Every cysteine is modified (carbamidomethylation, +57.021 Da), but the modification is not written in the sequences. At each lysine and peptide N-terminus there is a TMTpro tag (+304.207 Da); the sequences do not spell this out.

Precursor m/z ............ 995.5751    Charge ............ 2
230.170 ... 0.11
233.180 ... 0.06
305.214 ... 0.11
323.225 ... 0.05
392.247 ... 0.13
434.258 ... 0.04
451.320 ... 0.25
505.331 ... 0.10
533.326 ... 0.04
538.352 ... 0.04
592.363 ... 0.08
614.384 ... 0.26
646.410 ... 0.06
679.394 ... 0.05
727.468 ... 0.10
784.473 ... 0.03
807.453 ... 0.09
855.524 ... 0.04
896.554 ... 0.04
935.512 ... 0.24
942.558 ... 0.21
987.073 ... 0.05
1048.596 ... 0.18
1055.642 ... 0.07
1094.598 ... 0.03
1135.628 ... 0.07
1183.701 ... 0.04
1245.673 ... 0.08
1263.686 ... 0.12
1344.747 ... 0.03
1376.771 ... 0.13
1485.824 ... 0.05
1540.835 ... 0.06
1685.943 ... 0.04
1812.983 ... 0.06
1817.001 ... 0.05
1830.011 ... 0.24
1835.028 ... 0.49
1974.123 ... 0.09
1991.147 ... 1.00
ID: EVIHLVQVDDSK, 90%
Modified residues: only the fixed ones | Elemental formula: C76[13C]14H150N18[15N]4O27 | Explained intensity: 16% | Bond coverage: 6 of 11 | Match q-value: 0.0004 | From protein: Lipase maturation factor (LMF2, A0A9F2R9J5) | Location: 526-537 | Neutral mass: 1989.136 Da | Residues the ladder does not order: H4-L5, V6-D10
Peak assignments: [(451.320, "y1"), (538.352, "y2"), (1094.598, "y7"), (1344.747, "y9"), (434.258, "b1"), (533.326, "b2"), (646.410, "b3"), (896.554, "b5"), (505.331, "a2"), (987.073, "p-NH3 2+"), (305.214, "whole tag")]

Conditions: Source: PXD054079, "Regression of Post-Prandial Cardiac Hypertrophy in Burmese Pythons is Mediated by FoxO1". Material from Python bivittatus was analysed. Experimental condition: material: heart ventricle tissue; mixed: pooled feeding timepoints (TMT multiplex). Enzymatic digestion was performed using trypsin. Spectra from Q Exactive HF-X. The software merged each recognised isotope cluster into one peak at charge 1.